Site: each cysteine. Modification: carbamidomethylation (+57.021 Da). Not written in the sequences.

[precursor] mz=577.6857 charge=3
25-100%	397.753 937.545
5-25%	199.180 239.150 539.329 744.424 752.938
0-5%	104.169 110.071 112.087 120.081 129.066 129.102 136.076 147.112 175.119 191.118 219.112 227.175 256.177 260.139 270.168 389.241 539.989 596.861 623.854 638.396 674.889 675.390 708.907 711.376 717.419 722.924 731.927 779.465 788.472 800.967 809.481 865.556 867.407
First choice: LLAGLTRPDVRPPLGR
Estimated confidence: 90%
Competing matches: none
Formula: C77H135N25O20; Matched intensity: 85%; Source protein: Selenide, water dikinase 2 (SEPHS2, Q99611); Organism: Homo sapiens; Measured neutral mass: 1730.035 Da
Identified fragments: 112.087: immonium R-NH3, 129.066: internal AG, 175.119: y1, 199.180: a2, 227.175: b2, 256.177: internal VR, 270.168: y5 2+, 389.241: y7-NH3 2+, 397.753: y7 2+, 539.329: y5, 539.989: y15 3+, 596.861: b11 2+, 623.854: y11-NH3 2+, 708.907: y13-NH3 2+, 717.419: y13 2+, 744.424: y14-NH3 2+, 752.938: y14 2+, 800.967: y15-NH3 2+, 809.481: y15 2+, 937.545: b9

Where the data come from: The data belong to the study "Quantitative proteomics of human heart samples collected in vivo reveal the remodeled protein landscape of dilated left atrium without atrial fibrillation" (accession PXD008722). The sample was sourced from Homo sapiens. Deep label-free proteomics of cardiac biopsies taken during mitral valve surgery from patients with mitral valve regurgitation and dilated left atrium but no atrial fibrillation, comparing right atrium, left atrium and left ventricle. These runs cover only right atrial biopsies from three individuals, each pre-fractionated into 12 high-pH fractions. Experimental condition: material: right atrium biopsy; clinical group: mitral valve regurgitation; fraction: 7. Cleaved with trypsin. MS2 spectra: HCD, acquired on Q Exactive.